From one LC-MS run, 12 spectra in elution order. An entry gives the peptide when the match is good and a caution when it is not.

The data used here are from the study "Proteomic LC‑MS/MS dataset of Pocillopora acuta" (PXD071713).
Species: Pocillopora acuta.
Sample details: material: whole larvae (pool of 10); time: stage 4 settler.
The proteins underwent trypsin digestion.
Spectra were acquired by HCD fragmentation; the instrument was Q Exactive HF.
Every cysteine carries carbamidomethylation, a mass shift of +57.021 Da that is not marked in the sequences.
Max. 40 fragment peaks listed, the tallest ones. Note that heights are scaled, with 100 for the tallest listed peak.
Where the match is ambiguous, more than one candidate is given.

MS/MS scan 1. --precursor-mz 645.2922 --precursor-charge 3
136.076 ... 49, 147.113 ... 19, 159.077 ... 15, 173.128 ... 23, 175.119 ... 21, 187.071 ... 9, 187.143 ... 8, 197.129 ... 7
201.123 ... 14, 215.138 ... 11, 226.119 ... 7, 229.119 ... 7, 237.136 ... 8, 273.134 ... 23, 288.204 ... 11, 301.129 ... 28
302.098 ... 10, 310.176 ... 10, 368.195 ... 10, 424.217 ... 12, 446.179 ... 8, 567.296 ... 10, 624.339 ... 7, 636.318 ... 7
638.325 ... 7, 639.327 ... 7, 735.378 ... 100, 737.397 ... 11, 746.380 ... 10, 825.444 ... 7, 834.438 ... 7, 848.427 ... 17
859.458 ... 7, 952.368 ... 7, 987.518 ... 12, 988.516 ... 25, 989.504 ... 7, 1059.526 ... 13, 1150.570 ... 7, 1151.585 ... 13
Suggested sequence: ITCNEGYNM[Oxidation]VPASSAFR selected as M+1 - 90%
Calculated mass: 1931.8506 Da | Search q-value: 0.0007 | Residues whose order the peaks leave open: I1-T2, C3-N8, S13-F16
Peak labels:
136.08  Y immonium
175.12  y1
187.14  a2
197.13  b2-H2O
215.14  b2
368.20  y7^2
567.30  y5
638.33  y6
639.33  y6 13C
735.38  y7
834.44  y8
952.37  b8

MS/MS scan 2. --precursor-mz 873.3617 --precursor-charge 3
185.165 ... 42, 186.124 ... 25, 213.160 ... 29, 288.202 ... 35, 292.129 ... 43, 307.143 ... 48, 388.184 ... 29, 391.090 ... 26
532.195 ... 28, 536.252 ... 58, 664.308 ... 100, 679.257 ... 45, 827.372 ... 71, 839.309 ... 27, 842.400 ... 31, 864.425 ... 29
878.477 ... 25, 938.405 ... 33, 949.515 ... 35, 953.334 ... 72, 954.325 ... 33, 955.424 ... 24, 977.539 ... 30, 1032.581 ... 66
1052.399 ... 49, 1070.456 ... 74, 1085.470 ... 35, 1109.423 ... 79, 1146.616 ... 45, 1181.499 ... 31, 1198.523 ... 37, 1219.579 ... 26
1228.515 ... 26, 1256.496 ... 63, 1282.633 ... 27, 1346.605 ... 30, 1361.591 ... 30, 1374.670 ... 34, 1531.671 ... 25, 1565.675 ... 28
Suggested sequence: HACYFCNVGFYQDQYGATQCK selected as M+1 - 99%
Calculated mass: 2616.0620 Da | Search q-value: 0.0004 | Residues whose order the peaks leave open: H1-Y4, G16-A17, T18-Q19, C20-K21
Peak labels:
292.13  internal-YQ
307.14  y2
532.20  b4
536.25  y4
664.31  y6
679.26  b5
827.37  y7
839.31  b6
938.41  y8-NH3
953.33  b7
955.42  y8
1052.40  b8
1070.46  y9
1109.42  b9
1181.50  y10-NH3
1198.52  y10
1256.50  b10
1361.59  y11
1565.68  y13

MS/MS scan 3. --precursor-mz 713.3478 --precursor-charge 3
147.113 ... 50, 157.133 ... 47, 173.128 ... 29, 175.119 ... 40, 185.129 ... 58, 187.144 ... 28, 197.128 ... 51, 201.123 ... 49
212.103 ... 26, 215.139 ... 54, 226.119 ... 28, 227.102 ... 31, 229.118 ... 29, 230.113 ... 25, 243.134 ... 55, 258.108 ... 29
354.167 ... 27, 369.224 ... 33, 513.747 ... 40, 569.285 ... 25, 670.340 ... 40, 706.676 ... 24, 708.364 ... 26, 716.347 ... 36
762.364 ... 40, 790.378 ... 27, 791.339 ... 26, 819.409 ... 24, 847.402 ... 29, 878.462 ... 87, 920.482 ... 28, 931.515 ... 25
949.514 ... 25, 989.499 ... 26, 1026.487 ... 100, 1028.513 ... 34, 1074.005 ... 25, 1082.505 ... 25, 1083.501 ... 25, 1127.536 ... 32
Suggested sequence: QELEIVM[Oxidation]DNQHISFTTSK selected as M+2 - 70%
Peak labels:
147.11  y1
230.11  a2
258.11  b2
354.17  b3-NH3
670.34  y6
706.68  precursor-H2O^3
762.36  y13^2
920.48  y8

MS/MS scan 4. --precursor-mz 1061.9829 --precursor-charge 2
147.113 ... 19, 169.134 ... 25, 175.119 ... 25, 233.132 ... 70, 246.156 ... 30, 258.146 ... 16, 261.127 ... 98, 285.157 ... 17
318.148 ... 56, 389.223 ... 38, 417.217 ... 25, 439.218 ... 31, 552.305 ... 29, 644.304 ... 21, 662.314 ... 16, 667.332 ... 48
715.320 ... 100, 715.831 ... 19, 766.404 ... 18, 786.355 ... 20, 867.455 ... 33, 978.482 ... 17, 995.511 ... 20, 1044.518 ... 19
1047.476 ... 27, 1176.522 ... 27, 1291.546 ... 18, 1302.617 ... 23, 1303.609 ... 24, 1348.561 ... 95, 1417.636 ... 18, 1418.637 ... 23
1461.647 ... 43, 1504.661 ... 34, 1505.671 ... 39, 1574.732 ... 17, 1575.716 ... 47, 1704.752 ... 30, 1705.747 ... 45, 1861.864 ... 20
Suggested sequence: M[Oxidation]LGVEASDCFQTVDLYEK selected as M+2 - 99%
Calculated mass: 2119.9442 Da | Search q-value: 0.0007 | Residues whose order the peaks leave open: M1-L2, C9-F10, Y16-E17
Peak labels:
147.11  y1
233.13  a2
258.15  y2-H2O
261.13  b2
318.15  b3
389.22  a4
417.22  b4
439.22  y3
552.31  y4
667.33  y5
766.40  y6
867.46  y7
978.48  y8-NH3
995.51  y8
1302.62  y10
1303.61  y10 13C
1417.64  y11
1418.64  y11 13C
1504.66  y12
1505.67  b14-CH4SO
1575.72  y13
1704.75  y14
1705.75  y14 13C

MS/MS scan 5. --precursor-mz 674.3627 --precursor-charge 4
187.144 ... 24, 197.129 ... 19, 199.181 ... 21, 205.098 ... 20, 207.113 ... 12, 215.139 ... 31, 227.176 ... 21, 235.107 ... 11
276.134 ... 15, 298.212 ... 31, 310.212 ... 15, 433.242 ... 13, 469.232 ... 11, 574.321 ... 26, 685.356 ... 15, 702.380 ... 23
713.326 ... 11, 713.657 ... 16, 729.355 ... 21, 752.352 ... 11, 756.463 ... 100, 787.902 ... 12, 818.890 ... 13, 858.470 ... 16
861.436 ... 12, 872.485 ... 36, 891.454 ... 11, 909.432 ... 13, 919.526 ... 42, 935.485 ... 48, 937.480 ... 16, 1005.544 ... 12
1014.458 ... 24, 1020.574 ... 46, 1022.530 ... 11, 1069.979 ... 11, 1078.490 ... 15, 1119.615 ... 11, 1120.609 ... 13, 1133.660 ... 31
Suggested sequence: IKDPLEETKYDIEFVGIQGQEIK selected as M+2 - 60%
Peak labels:
574.32  y5
685.36  y6-NH3
702.38  y6
787.90  b13^2
861.44  b14^2
872.49  y8

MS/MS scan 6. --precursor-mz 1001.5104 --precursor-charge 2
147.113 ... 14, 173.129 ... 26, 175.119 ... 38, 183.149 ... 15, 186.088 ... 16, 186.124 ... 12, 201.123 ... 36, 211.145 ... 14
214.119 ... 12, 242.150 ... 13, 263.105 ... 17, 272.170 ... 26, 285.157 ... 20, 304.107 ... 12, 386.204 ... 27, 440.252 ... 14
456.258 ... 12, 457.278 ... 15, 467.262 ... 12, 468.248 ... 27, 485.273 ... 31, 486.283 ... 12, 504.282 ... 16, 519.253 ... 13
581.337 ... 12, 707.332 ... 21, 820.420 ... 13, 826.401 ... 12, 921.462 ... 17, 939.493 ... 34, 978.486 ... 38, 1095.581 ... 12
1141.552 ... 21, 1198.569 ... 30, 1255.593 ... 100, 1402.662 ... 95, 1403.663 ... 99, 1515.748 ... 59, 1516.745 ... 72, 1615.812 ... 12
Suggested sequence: SLANVLFGGYGTLSTGTGER selected as M+2 - 99%
Calculated mass: 1999.0011 Da | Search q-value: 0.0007 | Residues whose order the peaks leave open: S1-L2, A3-N4, S14-T15, G16-E19
Peak labels:
173.13  a2
175.12  y1
186.09  internal-AN
186.12  internal-NV-CO
201.12  b2
214.12  internal-NV
285.16  internal-ANV
386.20  b4
457.28  a5
467.26  b5-H2O
468.25  b5-NH3
485.27  b5
519.25  y5
707.33  y7
820.42  y8
921.46  y9
978.49  y10
1141.55  y11
1198.57  y12
1255.59  y13
1402.66  y14
1403.66  y14 13C
1515.75  y15
1516.75  y15 13C

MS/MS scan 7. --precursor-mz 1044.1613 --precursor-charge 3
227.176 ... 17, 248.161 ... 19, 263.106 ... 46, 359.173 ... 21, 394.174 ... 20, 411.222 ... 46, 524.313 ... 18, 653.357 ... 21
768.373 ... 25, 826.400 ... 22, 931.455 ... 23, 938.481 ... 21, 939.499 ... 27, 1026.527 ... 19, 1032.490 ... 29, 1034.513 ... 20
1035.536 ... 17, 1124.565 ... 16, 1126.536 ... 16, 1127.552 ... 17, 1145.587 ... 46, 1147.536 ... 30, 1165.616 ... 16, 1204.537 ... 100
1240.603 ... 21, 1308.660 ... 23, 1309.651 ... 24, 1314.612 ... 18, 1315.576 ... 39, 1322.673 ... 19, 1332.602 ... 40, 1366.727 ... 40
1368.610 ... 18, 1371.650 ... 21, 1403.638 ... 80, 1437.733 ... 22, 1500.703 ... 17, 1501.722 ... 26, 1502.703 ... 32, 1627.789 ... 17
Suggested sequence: ALKLEQEFGEYFTAVAQGDTYDEIYTK selected as M+1 - 90%
Calculated mass: 3128.4866 Da | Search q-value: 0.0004 | Residues whose order the peaks leave open: A1-E10, F12-A14, T26-K27
Peak labels:
248.16  y2
411.22  y3
524.31  y4
653.36  y5
768.37  y6
931.46  y7
1032.49  y8
1127.55  b10-H2O
1145.59  b10
1147.54  y9
1204.54  y10
1308.66  b11
1315.58  y11-NH3
1332.60  y11
1403.64  y12
1437.73  b12-H2O
1502.70  y13
1627.79  b14

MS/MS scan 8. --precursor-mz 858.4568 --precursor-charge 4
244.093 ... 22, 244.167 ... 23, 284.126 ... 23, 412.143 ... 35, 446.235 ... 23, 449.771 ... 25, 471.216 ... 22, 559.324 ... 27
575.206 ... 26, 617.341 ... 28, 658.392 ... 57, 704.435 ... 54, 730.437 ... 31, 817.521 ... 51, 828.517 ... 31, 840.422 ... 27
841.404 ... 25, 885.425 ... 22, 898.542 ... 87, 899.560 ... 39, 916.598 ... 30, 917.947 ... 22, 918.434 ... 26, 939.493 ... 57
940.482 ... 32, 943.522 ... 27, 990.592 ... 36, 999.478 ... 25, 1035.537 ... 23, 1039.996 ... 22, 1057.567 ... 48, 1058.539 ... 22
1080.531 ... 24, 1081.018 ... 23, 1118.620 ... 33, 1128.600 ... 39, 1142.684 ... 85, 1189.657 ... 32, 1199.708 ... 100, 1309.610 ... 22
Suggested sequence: QDQVVYTGPVKDDINNLESIGPEVITTLTIR selected as M+3 - 55%
Peak labels:
244.09  b2
284.13  internal-GPE
471.22  b4
704.44  y6
817.52  y7
885.43  b16-NH3^2
899.56  y8-NH3
916.60  y8
1142.68  y10
1199.71  y11

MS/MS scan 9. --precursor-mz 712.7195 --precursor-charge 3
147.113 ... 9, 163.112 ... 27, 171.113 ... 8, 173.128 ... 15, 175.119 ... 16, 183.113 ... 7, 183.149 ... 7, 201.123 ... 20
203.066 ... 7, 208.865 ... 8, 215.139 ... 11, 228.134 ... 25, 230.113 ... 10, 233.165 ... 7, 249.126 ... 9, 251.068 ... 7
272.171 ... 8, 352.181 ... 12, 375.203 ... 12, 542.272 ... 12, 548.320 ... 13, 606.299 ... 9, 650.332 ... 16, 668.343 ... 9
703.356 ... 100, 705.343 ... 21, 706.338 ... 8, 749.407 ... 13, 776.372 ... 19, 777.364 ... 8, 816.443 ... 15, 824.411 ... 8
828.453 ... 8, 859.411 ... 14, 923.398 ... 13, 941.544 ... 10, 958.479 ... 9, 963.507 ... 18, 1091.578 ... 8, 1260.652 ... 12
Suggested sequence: LNFVTLLNQQFIPSALCR selected as M+2 - 60% / LNFVTLLN[Deamidated]QQFIPSALCR selected as M+1 - 25% / LNFVTLLNQ[Deamidated]QFIPSALCR selected as M+1 - 5%
Deamidation and a 13C precursor both add about 1 Da.
Peak labels under the best match:
175.12  y1
228.13  b2
352.18  y6^2
375.20  b3
606.30  y5
703.36  y6
816.44  y7
963.51  y8
1091.58  y9

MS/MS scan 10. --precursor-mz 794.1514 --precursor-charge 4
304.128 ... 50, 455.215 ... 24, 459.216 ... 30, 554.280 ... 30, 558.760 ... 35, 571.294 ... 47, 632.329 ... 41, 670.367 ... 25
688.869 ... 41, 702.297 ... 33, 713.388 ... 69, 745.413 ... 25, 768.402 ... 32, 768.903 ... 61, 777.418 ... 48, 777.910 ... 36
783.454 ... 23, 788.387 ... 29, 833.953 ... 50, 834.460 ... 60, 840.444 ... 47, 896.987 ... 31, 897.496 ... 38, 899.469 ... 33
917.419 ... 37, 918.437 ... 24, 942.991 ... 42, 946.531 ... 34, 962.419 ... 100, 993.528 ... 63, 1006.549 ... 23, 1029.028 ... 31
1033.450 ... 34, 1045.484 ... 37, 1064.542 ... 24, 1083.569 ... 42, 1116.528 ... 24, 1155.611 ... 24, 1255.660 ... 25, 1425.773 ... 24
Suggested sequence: VPDEISFEQAATSMIQGLTAHYLVHTTGR selected as M+1 - 95%
Calculated mass: 3171.5659 Da | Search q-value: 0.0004 | Residues whose order the peaks leave open: V1-I5, S6-F7, G17-L18, T19-A20, H21-Y22, H25-R29
Peak labels:
455.22  internal-PDEI
554.28  b5
571.29  y5
670.37  y6
713.39  y13^2
768.40  y14-H2O^2
768.90  y14-NH3^2
777.42  y14^2
783.45  y7
788.39  b7
833.95  y15^2
834.46  y15^2 13C
899.47  y16^2
917.42  b8
942.99  y17^2
993.53  y18^2
1029.03  y19^2
1045.48  b9
1064.54  y20^2
1083.57  y9
1116.53  b10
1255.66  y11
1425.77  y13

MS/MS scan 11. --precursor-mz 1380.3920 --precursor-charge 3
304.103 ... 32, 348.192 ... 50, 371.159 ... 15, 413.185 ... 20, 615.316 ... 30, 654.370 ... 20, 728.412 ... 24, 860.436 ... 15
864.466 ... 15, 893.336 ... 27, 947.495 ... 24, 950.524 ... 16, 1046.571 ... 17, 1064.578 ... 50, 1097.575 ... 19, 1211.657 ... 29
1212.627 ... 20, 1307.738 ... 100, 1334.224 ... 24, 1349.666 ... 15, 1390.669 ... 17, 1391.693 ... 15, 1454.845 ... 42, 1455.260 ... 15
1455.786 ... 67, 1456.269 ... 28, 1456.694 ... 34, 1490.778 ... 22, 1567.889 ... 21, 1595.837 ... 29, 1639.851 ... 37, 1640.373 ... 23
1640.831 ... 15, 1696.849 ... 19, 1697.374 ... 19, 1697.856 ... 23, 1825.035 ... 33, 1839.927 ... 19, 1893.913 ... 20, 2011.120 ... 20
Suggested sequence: IAYLNGLDSPIAGADGQNDAGLSVGSLLFPLFSKYQTVPK selected as M+2 - 85%
Calculated mass: 4136.1470 Da | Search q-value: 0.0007 | Residues whose order the peaks leave open: I1-Y3, L4-L7, P10-I11, G13-L22, S23-V24, G25-L27, L28-F29, P30-F32, S33-K40
Peak labels:
348.19  b3
615.32  b6-NH3
654.37  y11^2
728.41  b7-NH3
860.44  b8
947.50  b9
950.52  y8
1307.74  y11
1455.26  y28^2
1490.78  y29^2
1567.89  y13
1595.84  y31^2
1696.85  y33^2
1825.04  y16
2011.12  y18

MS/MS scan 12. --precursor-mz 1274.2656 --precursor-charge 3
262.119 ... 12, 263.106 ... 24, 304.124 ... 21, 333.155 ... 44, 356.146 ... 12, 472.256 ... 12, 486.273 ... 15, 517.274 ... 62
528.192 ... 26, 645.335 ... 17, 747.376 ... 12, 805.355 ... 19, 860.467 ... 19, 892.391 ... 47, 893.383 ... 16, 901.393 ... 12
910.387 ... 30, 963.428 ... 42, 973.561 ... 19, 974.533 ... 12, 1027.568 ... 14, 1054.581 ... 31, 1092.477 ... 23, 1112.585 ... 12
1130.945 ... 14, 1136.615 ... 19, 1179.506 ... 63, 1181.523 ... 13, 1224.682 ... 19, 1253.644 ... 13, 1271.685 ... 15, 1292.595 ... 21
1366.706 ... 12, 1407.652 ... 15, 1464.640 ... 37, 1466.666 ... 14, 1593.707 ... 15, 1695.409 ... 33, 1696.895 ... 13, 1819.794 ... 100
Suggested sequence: FNPIFQLLYFDSLECLPEEGDISEASCQPTGSR selected as M+1 - 99%
Calculated mass: 3818.7444 Da | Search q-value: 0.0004 | Residues whose order the peaks leave open: F1-N2, P3-I4, F5-Q6, F10-L16, P17-E18, G20-D21, P29-R33
Peak labels:
262.12  b2
356.15  internal-PEE
472.26  b4
486.27  internal-PIFQ
517.27  y5
528.19  internal-PEEGD
645.34  y6
747.38  b6
805.36  y7
860.47  b7
892.39  y8
901.39  y17-H2O^2
910.39  y17^2
963.43  y9
973.56  b8
1092.48  y10
1136.62  b9
1179.51  y11
1292.60  y12
1464.64  y14
1593.71  y15
1819.79  y17